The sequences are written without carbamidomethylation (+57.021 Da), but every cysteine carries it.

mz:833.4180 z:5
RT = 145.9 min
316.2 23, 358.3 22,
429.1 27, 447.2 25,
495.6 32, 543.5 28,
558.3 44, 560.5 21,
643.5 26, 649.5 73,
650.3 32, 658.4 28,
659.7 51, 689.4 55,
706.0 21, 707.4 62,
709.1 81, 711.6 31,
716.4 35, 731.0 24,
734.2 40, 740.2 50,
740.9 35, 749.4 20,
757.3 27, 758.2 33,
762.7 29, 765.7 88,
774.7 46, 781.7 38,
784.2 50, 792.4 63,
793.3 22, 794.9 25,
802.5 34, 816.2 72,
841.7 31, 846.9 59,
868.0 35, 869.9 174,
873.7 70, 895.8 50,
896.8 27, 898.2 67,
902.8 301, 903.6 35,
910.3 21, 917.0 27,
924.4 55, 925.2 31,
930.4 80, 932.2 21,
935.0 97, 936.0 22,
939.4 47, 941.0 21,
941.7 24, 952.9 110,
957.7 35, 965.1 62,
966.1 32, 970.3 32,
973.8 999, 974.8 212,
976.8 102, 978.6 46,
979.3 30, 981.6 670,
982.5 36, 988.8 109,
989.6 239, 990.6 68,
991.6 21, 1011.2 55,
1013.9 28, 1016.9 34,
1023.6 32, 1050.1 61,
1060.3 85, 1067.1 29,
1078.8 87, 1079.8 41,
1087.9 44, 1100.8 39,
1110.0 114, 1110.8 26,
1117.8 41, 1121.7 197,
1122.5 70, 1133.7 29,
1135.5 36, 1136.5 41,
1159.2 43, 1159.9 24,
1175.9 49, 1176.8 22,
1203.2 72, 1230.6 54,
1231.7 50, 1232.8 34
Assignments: y8 at 989.6; y30^3 at 1121.7; b20^2 at 1110.0; b26-H2O^3 at 935.0; b19^2 at 1060.3; y5 at 649.5; y8+i at 990.6; b6 at 689.4; y10 at 1230.6; y10+i at 1231.7; b5 at 558.3; b7 at 802.5; y5+i at 650.3; b4 at 429.1
Best candidate: LEDAEMITDDIFGLHIPAHVPGVPDHILQPENTWTNK, probability 99%
PTMs: none | Chemical formula: C187H284N48O58S | Monoisotopic mass: 4162.0470 Da | Precursor error: +1.6 ppm | Intensity explained: 17% | Cleavages seen: 9 of 36 | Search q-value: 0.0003 | Protein: Phosphoenolpyruvate carboxykinase (ATP) (pckA, P54418) | Protein positions: 456-492 | Protein's organism: Bacillus subtilis

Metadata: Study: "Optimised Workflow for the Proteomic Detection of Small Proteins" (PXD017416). Organism: Bacillus subtilis subsp. subtilis str. 168. Conditions of this sample: strain: 168 trp+; material: cells; extract: trypsin digest; method: LTQ Orbitrap Elite, CID. Digest: trypsin. MS/MS fragmentation: CID. Low-resolution MS/MS; allow 0.5 m/z on fragment masses.